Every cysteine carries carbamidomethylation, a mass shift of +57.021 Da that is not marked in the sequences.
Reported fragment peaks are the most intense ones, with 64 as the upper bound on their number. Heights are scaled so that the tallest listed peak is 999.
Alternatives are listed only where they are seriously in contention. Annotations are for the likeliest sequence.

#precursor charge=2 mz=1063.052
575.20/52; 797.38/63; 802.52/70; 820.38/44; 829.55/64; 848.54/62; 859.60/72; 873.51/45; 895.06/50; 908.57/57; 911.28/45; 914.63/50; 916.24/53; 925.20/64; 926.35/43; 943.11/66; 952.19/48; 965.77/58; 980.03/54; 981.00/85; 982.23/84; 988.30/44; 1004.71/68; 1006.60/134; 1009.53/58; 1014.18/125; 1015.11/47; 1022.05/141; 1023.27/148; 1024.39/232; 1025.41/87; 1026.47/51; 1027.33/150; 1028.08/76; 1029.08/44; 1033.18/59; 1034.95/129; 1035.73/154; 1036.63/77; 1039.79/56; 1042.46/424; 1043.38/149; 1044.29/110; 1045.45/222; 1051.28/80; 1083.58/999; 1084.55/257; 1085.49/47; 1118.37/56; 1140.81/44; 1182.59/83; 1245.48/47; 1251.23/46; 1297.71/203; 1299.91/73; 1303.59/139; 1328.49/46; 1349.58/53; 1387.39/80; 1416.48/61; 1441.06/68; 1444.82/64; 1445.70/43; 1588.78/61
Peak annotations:
575.20: y5
802.52: y7
873.51: y8
1083.58: y10
1182.59: y11
1297.71: y12
1444.82: y13
1588.78: y15
1042.46: b9
1024.39: b9-H2O
1025.41: b9-H2O M+1
1043.38: b9 M+1
1084.55: y10 M+1
1445.70: y13 M+1
Sequence: EFLFGSFDVPLANLEASLR, 99%
Elemental formula: C99H149N23O29
Matched intensity: 42%
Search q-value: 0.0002
Stretches of unproven order: E1-F4, G5-S6, P10-L11, N13-L14, E15-R19

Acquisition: Peptides were produced with trypsin as the protease. The fragmentation method was CID. Fragments were measured at unit resolution, so match them within 0.5 m/z.